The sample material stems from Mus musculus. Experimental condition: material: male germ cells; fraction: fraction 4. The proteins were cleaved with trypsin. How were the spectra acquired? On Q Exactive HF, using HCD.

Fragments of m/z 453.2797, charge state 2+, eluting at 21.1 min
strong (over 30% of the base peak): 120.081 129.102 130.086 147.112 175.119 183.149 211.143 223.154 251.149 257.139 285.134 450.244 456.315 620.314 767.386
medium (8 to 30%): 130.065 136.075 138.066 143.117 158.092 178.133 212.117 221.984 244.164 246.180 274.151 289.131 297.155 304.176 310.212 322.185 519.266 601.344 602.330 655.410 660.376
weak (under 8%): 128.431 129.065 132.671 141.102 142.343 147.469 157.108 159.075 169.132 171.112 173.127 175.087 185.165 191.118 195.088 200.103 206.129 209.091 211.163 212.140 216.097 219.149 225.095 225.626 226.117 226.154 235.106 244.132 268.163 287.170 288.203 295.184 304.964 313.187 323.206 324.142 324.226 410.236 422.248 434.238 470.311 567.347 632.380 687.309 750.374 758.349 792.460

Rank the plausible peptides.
{"HLAQPLVK": "high, 98%"}

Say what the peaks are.
y(1) +K (147.112), y(2) +V (246.180), y(4) +PL (456.315), y(6) +AQ (655.410), b(2) +HL (251.149), b(3) +A (322.185), b(4) +Q (450.244), b(4)(2+) (225.626), b(5)(2+) +P (274.151), b(6) +L (660.376), y(1)-18 (129.102), y(1)-17 (130.086), y(5)-17 (567.347), b(3)-18 (304.176), a(2) (223.154), a(4) (422.248), a(6) (632.380), int(AQP) (297.155), int(PLV) (310.212), int(LAQ) (313.187), int(LAQP) (410.236)

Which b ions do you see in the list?
b2, b3, b4, b5 and b6.

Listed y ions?
y1, y2, y4 and y6.